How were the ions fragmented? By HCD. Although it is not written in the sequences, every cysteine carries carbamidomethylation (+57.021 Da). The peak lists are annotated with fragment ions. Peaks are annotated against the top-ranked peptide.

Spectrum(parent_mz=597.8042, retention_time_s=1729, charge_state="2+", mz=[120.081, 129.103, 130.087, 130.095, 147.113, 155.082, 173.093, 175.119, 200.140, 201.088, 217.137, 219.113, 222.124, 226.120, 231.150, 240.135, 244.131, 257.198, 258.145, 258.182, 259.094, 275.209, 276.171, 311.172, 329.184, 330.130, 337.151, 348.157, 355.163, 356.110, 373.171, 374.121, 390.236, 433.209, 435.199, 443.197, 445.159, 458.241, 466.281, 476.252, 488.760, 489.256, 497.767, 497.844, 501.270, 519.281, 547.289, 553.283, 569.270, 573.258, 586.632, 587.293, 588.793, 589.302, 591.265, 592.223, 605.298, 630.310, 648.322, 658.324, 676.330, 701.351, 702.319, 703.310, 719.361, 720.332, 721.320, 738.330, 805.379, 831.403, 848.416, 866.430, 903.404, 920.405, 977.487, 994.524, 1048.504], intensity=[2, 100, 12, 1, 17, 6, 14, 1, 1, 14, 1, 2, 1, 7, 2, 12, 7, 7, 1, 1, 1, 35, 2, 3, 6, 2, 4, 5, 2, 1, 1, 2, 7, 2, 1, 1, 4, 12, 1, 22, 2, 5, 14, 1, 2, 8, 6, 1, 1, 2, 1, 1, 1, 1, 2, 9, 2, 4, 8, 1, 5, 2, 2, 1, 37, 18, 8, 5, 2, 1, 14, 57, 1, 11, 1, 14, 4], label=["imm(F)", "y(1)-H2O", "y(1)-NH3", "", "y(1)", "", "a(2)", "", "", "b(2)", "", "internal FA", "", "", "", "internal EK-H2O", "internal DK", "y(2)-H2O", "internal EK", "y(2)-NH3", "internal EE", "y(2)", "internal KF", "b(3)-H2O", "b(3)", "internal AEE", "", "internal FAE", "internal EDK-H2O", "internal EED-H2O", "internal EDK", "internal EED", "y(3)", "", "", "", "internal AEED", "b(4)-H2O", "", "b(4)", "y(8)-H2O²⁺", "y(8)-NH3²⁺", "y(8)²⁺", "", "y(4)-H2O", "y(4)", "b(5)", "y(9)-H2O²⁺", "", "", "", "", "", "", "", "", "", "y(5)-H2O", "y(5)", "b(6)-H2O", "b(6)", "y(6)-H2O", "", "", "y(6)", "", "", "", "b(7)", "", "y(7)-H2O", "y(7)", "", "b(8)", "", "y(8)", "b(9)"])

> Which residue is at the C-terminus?
Lysine, written K.

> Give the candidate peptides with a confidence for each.
AEKFAEEDKK
Match confidence: firm, 99%

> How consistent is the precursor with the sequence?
+0.9 ppm, based on a calculated m/z of 597.8037.

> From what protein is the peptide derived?
Endoplasmic reticulum chaperone BiP (HSPA5, P11021), residues 545 to 554.

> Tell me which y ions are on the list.
y1, y2, y3, y4, y5, y6, y7 and y8.